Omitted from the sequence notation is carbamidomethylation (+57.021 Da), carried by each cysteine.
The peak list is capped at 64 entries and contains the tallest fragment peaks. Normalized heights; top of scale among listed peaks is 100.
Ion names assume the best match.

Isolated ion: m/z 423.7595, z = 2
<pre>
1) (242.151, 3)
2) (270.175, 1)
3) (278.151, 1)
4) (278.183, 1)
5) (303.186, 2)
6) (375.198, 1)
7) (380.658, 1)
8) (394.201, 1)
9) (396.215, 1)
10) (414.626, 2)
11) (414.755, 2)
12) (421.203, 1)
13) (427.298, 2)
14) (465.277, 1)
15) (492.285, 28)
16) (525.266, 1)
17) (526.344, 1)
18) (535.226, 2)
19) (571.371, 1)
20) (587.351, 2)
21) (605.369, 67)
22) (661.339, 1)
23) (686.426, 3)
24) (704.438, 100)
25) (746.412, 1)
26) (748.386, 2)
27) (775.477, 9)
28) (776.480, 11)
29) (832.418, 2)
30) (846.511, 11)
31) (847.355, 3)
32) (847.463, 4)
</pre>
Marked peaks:
b3	242.151
y2	278.151
y4(2+)	303.186
prec-H2O(2+)	414.755
y3	492.285
y4	605.369
y5	704.438
y6	775.477
prec	846.511
Interpretation: AAVLK[+86.0368]MK (prob. 85%)
Modifications: hydroxyisobutyrylation on K5; Chemical formula: C38H71N9O10S; Precursor error: -0.0 ppm; Bond coverage: 5 of 6; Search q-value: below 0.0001; Protein: WW domain-binding protein 11 (Wbp11, Q923D5); Location: 42-48; Neutral mass: 845.504 Da

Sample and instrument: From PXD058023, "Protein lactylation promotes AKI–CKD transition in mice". Origin (species): Mus musculus. Sample details: material: kidney. Proteins were cut into peptides with trypsin. The mass spectrometer was timsTOF Pro. Peaks come from MaxQuant's processed lists, in which most multiply charged fragments are given as 1+.